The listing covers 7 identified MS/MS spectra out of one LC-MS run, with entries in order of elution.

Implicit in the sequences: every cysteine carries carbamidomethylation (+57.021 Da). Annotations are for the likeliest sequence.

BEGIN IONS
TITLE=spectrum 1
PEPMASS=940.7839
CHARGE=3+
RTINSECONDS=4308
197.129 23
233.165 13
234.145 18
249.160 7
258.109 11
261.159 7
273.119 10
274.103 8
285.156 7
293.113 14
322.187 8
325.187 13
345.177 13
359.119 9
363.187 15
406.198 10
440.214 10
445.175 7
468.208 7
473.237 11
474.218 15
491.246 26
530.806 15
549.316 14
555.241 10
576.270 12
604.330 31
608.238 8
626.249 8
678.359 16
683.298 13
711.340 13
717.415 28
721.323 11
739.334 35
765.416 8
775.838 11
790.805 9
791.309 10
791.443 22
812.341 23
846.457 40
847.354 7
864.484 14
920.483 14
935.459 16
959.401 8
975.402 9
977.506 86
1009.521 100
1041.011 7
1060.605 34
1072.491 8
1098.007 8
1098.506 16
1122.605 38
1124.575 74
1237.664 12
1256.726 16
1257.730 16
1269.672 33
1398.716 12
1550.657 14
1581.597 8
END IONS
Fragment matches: 234.145 [y2 +SK] | 363.187 [y3 +E] | 491.246 [y4 +Q] | 604.330 [y5 +L] | 717.415 [y6 +L] | 846.457 [y7 +E] | 1009.521 [y8 +Y] | 1122.605 [y9 +I] | 1269.672 [y10 +F] | 1398.716 [y11 +E] | 1041.011 [y17 2+] | 576.270 [b5] | 739.334 [b6 +Y] | 935.459 [b8 +PV] | 1550.657 [b13] | 345.177 [y3-H2O] | 473.237 [y4-H2O] | 474.218 [y4-NH3] | 721.323 [b6-H2O] | 711.340 [a6] | 197.129 [int. PV] | 233.165 [int. FI-CO] | 258.109 [int. QE] | 261.159 [int. FI] | 293.113 [int. YE] | 325.187 [int. PVQ] | 359.119 [int. QDD] | 406.198 [int. IYE] | 440.214 [int. PVQD] | 555.241 [int. PVQDD] | 683.298 [int. PVQDDQ]
Sequences that fit:
1. LDLSM[+15.9949]YPVQDDQEFIYELLQESK at M+1	99%

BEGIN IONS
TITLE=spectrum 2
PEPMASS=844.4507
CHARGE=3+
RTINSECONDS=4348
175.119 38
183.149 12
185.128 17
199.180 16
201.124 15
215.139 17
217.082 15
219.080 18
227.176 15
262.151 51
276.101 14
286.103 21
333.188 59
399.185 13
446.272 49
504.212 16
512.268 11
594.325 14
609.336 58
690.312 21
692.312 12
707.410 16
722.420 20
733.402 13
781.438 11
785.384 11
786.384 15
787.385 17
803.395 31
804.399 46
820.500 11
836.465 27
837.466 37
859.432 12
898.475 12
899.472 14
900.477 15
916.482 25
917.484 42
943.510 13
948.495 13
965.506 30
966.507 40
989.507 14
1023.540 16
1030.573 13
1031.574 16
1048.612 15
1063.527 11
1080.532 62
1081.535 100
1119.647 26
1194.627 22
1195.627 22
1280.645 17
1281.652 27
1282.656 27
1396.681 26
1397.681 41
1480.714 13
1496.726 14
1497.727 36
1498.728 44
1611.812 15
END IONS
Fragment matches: 594.325 [y5] | 707.410 [y6 +L] | 820.500 [y7 +L] | 1048.612 [y9 +EV] | 1119.647 [y10 +A] | 512.268 [b4] | 781.438 [b7 +VGI] | 966.507 [b10 +GGA] | 1023.540 [b11 +G] | 1611.812 [b17] | 1030.573 [y9-H2O] | 1031.574 [y9-NH3] | 948.495 [b10-H2O] | 1280.645 [b14-H2O] | 1281.652 [b14-H2O isotope] | 1282.656 [b14-H2O 2nd isotope]
Sequences that fit:
1. NIHFVGIGGAGMSGIAEVLLNLGYK at M+1	90%

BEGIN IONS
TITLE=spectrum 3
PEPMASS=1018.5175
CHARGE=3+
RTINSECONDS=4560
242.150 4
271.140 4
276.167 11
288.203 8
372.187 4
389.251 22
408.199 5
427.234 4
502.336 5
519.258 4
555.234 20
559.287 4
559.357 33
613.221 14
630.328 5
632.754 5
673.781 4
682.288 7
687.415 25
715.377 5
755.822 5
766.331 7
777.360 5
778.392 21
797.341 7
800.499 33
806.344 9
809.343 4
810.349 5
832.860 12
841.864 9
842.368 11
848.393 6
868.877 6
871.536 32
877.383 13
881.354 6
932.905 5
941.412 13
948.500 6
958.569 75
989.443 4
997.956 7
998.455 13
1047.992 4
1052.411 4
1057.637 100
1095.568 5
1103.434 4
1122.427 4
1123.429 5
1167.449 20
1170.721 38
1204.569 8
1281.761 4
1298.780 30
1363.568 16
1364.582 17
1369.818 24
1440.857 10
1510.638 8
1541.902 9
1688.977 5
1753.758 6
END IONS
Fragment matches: 276.167 [y2 +TR] | 389.251 [y3 +I] | 502.336 [y4 +I] | 559.357 [y5 +G] | 687.415 [y6 +Q] | 800.499 [y7 +L] | 871.536 [y8 +A] | 958.569 [y9 +S] | 1057.637 [y10 +V] | 1170.721 [y11 +I] | 1298.780 [y12 +Q] | 1369.818 [y13 +A] | 1440.857 [y14 +A] | 1541.902 [y15 +T] | 1688.977 [y16 +F] | 408.199 [b5] | 555.234 [b6 +M[+15.9949]] | 766.331 [b8 +PN] | 881.354 [b9 +N[+0.9840]] | 1167.449 [b12 +GND] | 632.754 [b13 2+ +P] | 1363.568 [b14 +V] | 682.288 [b14 2+] | 1510.638 [b15 +F] | 755.822 [b15 2+] | 806.344 [b16 2+ +T] | 841.864 [b17 2+ +A] | 1753.758 [b18 +A] | 877.383 [b18 2+] | 941.412 [b19 2+ +Q] | 997.956 [b20 2+ +I] | 1281.761 [y12-NH3] | 673.781 [b14-NH3 2+] | 797.341 [b16-H2O 2+] | 832.860 [b17-H2O 2+] | 868.877 [b18-NH3 2+] | 932.905 [b19-NH3 2+] | 989.443 [b20-NH3 2+] | 242.150 [int. QI] | 271.140 [int. AAQ] | 372.187 [int. TAAQ] | 613.221 [int. PNN[+0.9840]GND] | 842.368 [b17 2+ isotope] | 998.455 [b20 2+ isotope] | 1364.582 [b14 isotope]
Sequences that fit:
1. GAHAAM[+15.9949]PNN[+0.9840]GNDPVFTAAQIVSALQGIITR at M+2	85%

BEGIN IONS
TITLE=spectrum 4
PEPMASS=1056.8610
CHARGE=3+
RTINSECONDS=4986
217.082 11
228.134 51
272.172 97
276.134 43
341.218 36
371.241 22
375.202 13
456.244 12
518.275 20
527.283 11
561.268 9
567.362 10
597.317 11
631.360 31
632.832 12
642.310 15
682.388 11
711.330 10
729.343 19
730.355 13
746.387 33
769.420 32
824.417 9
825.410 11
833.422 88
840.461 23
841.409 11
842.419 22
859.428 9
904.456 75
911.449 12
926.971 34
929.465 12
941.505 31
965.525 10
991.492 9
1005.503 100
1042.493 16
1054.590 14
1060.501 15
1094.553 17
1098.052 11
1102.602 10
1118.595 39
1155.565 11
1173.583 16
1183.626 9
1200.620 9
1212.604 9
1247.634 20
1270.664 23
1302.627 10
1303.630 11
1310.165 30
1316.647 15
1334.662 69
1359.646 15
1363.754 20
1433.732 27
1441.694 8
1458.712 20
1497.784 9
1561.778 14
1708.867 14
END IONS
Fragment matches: 272.172 [y2 +PR] | 371.241 [y3 +V] | 518.275 [y4 +M[+15.9949]] | 631.360 [y5 +I] | 746.387 [y6 +D] | 833.422 [y7 +S] | 904.456 [y8 +A] | 1005.503 [y9 +T] | 1118.595 [y10 +L] | 1247.634 [y11 +E] | 1334.662 [y12 +S] | 1433.732 [y13 +V] | 1561.778 [y14 +Q] | 1708.867 [y15 +F] | 228.134 [b2 +NL] | 341.218 [b3 +I] | 456.244 [b4 +D] | 527.283 [b5 +A] | 642.310 [b6 +D] | 729.343 [b7 +S] | 842.419 [b8 +L] | 929.465 [b9 +S] | 1060.501 [b10 +M] | 1173.583 [b11 +I] | 1302.627 [b12 +E] | 1359.646 [b13 +G] | 1458.712 [b14 +V] | 567.362 [y5-CH4SO] | 682.388 [y6-CH4SO] | 769.420 [y7-CH4SO] | 840.461 [y8-CH4SO] | 941.505 [y9-CH4SO] | 1054.590 [y10-CH4SO] | 1183.626 [y11-CH4SO] | 1270.664 [y12-CH4SO] | 1316.647 [y12-H2O] | 1497.784 [y14-CH4SO] | 711.330 [b7-H2O] | 824.417 [b8-H2O] | 911.449 [b9-H2O] | 1042.493 [b10-H2O] | 1155.565 [b11-H2O] | 1441.694 [b14-NH3] | 217.082 [int. SE] | 276.134 [int. FQ] | 375.202 [int. VFQ] | 1303.630 [b12 isotope]
Sequences that fit:
1. NLIDADSLSMIEGVFQVSELTASDIM[+15.9949]VPR at M+2	99%

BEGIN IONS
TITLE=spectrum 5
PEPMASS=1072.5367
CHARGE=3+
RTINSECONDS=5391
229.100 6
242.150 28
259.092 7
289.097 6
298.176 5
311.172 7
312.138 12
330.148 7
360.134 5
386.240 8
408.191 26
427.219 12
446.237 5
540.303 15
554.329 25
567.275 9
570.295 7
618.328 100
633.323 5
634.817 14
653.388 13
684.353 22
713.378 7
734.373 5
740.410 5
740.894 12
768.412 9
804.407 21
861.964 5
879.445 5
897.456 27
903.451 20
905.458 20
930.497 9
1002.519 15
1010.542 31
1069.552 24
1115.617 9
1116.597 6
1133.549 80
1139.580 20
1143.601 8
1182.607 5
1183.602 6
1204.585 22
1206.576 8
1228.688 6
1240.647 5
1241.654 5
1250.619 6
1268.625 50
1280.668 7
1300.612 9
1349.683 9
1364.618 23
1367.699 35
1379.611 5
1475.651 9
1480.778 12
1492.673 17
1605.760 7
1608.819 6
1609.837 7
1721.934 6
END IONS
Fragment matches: 408.191 [y4] | 618.328 [y6 +PI] | 804.407 [y7 +W] | 905.458 [y8 +T] | 1133.549 [y10 +PM] | 567.275 [y10 2+] | 1204.585 [y11 +A] | 1364.618 [y12 +C] | 1492.673 [y13 +Q] | 1605.760 [y14 +I] | 298.176 [b3 +SPI] | 427.219 [b4 +E] | 540.303 [b5 +L] | 653.388 [b6 +L] | 768.412 [b7 +D] | 897.456 [b8 +E] | 1010.542 [b9 +I] | 1139.580 [b10 +E] | 1268.625 [b11 +E] | 1367.699 [b12 +V] | 1480.778 [b13 +L] | 1721.934 [b15 +QI] | 554.329 [y6-CH4SO] | 740.410 [y7-CH4SO] | 1069.552 [y10-CH4SO] | 1300.612 [y12-CH4SO] | 1475.651 [y13-NH3] | 879.445 [b8-H2O] | 1250.619 [b11-H2O] | 1349.683 [b12-H2O] | 229.100 [int. PM] | 242.150 [int. LQ] | 259.092 [int. EE] | 289.097 [int. QC] | 312.138 [int. PMT-H2O] | 330.148 [int. PMT] | 360.134 [int. QCA]
Sequences that fit:
1. SPIELLDEIEEVLQIQCAPMTWPIGM[+15.9949]GK at M+2	85%
2. PSIELLDEIEEVLQIQCAPMTWPIGM[+15.9949]GK at M+2	10%

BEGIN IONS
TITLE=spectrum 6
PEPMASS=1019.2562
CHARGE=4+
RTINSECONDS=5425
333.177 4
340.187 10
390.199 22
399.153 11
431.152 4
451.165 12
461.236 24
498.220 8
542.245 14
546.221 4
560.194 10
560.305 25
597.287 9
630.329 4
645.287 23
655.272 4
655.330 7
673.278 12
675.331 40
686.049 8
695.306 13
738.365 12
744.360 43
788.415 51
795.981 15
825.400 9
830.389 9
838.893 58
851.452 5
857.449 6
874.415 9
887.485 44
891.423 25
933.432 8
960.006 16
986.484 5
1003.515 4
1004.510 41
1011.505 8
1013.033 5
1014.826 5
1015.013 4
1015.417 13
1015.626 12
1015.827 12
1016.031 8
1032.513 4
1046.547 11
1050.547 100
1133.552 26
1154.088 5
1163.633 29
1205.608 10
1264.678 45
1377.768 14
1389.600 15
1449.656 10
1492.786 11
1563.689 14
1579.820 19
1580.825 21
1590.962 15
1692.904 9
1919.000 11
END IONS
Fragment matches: 333.177 [y3 +GEK] | 390.199 [y4 +G] | 461.236 [y5 +A] | 560.305 [y6 +V] | 675.331 [y7 +D] | 788.415 [y8 +I] | 887.485 [y9 +V] | 1050.547 [y10 +Y] | 1163.633 [y11 +I] | 1264.678 [y12 +T] | 1377.768 [y13 +L] | 1492.786 [y14 +D] | 1579.820 [y15 +S] | 1692.904 [y16 +L] | 1919.000 [y18 +PE] | 960.006 [y18 2+] | 1003.515 [y19 2+ +S] | 546.221 [b5] | 645.287 [b6 +V] | 744.360 [b7 +V] | 891.423 [b8 +F] | 1004.510 [b9 +I] | 1133.552 [b10 +E] | 1449.656 [b14] | 1563.689 [b15 +N] | 1154.088 [y22-H2O 2+] | 340.187 [int. PEL] | 399.153 [int. PDAD] | 498.220 [int. PDADV] | 542.245 [int. PELSD] | 597.287 [int. PDADVV] | 655.330 [int. PELSDL] | 1580.825 [y15 isotope]
Sequences that fit:
1. FPDADVVFIESGGDNLAATFSPELSDLTIYVIDVAGGEK at M+2	99%

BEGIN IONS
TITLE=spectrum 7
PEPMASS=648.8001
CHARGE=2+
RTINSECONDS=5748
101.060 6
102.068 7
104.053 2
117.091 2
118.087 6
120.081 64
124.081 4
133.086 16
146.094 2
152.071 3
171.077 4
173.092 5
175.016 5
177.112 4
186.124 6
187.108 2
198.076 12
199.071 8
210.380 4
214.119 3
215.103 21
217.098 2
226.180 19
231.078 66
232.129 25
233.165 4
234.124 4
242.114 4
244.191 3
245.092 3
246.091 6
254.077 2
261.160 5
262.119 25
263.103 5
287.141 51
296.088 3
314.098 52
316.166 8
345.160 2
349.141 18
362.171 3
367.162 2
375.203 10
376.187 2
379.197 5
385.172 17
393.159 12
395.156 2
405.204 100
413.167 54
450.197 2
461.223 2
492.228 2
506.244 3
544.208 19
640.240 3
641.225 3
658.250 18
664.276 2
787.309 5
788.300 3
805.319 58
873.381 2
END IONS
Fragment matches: 118.087 [y1 +V] | 232.129 [y2 +N] | 379.197 [y3 +F] | 199.071 [b2 +[+26.0157]-DG] | 314.098 [b3 +D] | 413.167 [b4 +V] | 544.208 [b5 +M] | 658.250 [b6 +N] | 805.319 [b7 +F] | 214.119 [y2-H2O] | 215.103 [y2-NH3] | 362.171 [y3-NH3] | 296.088 [b3-H2O] | 395.156 [b4-H2O] | 640.240 [b6-H2O] | 641.225 [b6-NH3] | 787.309 [b7-H2O] | 171.077 [a2] | 385.172 [a4] | 233.165 [int. FL-CO] | 234.124 [int. NF-CO] | 246.091 [int. MN] | 261.160 [int. FL] | 262.119 [int. NF] | 345.160 [int. VMN] | 375.203 [int. NFL] | 393.159 [int. MNF] | 492.228 [int. VMNF] | 506.244 [int. MNFL] | 104.053 [immonium M] | 120.081 [immonium F]
Sequences that fit:
1. [+26.0157]-DGDVMNFLFNV	90%

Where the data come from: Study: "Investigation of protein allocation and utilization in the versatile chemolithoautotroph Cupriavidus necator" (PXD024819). Sample species: Cupriavidus necator H16. Sample conditions: strain: H16 (DSM 428); genome: GCA_000009285.2; material: whole cells; setting: chemostat steady state; medium: minimal medium, ammonium limitation (fructose carbon source); dilution rate: 0.20 per hour. The digestion used trypsin. Data were collected with HCD fragmentation on Q Exactive HF.